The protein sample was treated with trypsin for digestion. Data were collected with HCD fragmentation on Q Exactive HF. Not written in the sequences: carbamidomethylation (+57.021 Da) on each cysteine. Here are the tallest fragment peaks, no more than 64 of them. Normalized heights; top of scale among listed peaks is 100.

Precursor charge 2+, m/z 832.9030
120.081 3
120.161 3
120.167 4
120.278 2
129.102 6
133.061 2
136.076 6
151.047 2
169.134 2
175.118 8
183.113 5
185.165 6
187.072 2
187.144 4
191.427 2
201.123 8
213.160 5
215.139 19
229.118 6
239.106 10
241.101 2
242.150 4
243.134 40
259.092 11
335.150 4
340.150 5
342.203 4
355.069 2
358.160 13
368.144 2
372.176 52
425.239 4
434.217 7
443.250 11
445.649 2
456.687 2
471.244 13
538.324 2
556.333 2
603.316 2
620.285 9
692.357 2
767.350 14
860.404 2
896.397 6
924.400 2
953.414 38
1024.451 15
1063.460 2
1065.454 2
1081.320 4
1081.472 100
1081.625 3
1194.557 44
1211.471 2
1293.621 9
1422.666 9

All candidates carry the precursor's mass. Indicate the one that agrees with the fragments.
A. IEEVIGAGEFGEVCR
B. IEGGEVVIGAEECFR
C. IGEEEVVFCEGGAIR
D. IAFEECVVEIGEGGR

Choice A, IEEVIGAGEFGEVCR. Matching the b and y ions to the spectrum gives 15 for A, 3 for B, 2 for C and 1 for D.

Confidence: 0.99
Identified fragments:
ion	m/z
immonium F	120.08
y1	175.12
int VI-CO	185.17
int GE	187.07
int EV-CO	201.12
int VI	213.16
a2	215.14
int EV	229.12
int IGA	242.15
b2	243.13
int EE	259.09
y2	335.15
int EEV-H2O	340.15
int EVI	342.20
int EEV	358.16
b3	372.18
y3	434.22
a4	443.25
b4	471.24
y5	620.29
y6	767.35
y7	896.40
y8	953.41
y9	1024.45
y10-H2O	1063.46
y10	1081.47
y11	1194.56
y12	1293.62
y13	1422.67